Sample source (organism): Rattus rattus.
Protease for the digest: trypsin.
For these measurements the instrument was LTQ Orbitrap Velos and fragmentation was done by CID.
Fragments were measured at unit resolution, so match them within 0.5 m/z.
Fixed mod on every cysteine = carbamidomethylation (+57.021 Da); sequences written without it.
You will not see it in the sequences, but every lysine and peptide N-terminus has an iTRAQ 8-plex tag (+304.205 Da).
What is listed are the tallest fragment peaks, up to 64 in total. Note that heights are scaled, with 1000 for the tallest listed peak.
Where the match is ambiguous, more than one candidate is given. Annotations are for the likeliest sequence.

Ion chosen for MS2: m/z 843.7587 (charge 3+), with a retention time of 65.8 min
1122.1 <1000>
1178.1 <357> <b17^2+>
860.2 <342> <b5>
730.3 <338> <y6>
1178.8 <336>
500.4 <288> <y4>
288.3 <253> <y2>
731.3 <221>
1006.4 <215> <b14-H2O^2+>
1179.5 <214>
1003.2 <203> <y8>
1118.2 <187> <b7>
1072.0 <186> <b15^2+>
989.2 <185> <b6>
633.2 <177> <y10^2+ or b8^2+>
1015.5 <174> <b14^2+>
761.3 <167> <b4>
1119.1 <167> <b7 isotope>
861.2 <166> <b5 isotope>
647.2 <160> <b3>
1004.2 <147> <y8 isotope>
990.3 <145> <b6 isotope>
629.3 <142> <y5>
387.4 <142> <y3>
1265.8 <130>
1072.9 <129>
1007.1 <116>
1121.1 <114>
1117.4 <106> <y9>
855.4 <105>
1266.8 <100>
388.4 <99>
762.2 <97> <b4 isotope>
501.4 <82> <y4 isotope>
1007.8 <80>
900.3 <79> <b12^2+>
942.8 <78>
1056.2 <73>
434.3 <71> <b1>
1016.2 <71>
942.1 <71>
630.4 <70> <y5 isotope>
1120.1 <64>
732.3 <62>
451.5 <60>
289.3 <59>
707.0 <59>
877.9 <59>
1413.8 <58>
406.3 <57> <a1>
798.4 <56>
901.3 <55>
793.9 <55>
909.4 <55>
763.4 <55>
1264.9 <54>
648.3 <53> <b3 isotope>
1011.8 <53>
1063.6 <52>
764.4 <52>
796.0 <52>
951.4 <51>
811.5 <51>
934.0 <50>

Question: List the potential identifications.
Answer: ENVNVEEM[Oxidation]FNCITELVLR
P(correct): 99%

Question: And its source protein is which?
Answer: Ras-related protein Rab-35 (Rab35, Q5U316, Rattus norvegicus), residues 153 to 170.